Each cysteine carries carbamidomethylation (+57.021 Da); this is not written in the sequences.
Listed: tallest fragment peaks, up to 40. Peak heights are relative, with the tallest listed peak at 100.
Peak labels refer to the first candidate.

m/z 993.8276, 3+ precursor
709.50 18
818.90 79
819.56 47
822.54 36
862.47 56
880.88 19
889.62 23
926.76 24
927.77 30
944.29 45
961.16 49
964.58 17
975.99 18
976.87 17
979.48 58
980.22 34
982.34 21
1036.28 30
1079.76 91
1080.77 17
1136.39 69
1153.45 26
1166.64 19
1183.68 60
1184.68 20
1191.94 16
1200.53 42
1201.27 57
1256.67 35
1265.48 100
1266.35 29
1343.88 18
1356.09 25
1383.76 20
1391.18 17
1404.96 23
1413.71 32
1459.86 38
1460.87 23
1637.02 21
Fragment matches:
926.76  y7
1183.68  y9 +PC
1383.76  y11 +AE
1637.02  y14 +PGV
818.90  y14 2+
862.47  y15 2+ +S
944.29  y16 2+ +Y
979.48  y17 2+ +A
1036.28  y18 2+ +L
1079.76  y19 2+ +S
1136.39  y20 2+ +L
1200.53  y21 2+ +E
1265.48  y22 2+ +E
961.16  y25 3+ +TNK[+8.0142]
709.50  b6
822.54  b7 +L
1256.67  b11
1343.88  b12 +S
1153.45  b21 2+
1356.09  b24 2+ +IYE
1166.64  y9-NH3
1191.94  y21-H2O 2+
1184.68  y9 iso1
Best match: VTNK[+8.0142]EELSLAYSPGVAEPCK[+8.0142]DIYEDK[+8.0142]
Match confidence: 0.99
Mods: a heavy SILAC label on K4, a heavy SILAC label on K20 and a heavy SILAC label on K26
Elemental formula: C111[13C]18H203N25[15N]6O46S
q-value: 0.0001
Source protein: NADP-dependent malic enzyme, malate dehydrogenase (maeB, A0A0H3K8Z1)
Taxon: Staphylococcus aureus
Measured neutral mass: 2978.461 Da
Stretches of unproven order: T2-K4, P13-V15, A16-E17, P18-C19, K20-D21, I22-E24, D25-K26

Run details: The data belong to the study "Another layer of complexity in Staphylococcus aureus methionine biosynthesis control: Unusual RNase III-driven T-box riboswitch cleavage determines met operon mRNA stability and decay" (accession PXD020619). Sampled organism(s): Staphylococcus aureus subsp. aureus str. Newman. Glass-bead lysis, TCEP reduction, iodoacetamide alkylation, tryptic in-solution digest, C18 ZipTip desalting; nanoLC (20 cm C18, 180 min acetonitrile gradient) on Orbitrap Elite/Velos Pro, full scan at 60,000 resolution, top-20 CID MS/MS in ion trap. The proteins were cleaved with trypsin. Fragmentation | CID. Fragment m/z values are accurate only to about 0.5.